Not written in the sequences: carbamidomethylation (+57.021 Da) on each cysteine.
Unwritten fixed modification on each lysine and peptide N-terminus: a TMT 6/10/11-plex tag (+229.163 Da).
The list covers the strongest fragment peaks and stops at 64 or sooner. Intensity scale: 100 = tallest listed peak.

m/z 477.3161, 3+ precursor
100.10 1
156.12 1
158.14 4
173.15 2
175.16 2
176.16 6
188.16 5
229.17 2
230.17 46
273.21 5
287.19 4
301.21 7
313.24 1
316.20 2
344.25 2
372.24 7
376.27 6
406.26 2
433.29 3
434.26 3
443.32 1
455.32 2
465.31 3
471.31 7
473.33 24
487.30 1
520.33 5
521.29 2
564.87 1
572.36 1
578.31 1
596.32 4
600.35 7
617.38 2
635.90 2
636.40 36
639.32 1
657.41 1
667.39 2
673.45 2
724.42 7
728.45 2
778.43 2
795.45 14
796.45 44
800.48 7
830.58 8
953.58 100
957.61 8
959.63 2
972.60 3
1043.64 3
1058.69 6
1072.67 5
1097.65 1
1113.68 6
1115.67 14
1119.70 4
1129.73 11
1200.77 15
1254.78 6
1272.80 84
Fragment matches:
  376.27 y1+ +K
  473.33 y2+ +P
  830.58 y3+ +K
  959.63 y4+ +E
  1058.69 y5+ +V
  1129.73 y6+ +A
  301.21 b1+ +A
  372.24 b2+ +A
  471.31 b3+ +V
  600.35 b4+ +E
  957.61 b5+ +K
  455.32 y2-H2O+
  273.21 a1+
  344.25 a2+
  443.32 a3+
  572.36 a4+
  230.17 whole tag
Best candidate: AAVEKPK
Assignment confidence: very strong, 99%
PTMs: only the fixed ones
Precursor mass error: -0.6 ppm
Backbone bonds with an ion: 6 of 6
Protein: H15 domain-containing protein (NEMVEDRAFT_v1g198083, A7RJM2)
Observed mass: 1428.926 Da

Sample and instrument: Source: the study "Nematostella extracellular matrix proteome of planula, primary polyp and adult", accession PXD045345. Species: Nematostella vectensis. Conditions of this sample: material: decellularized mesoglea (extracellular matrix). Digest: trypsin. The peptides were measured on Q Exactive.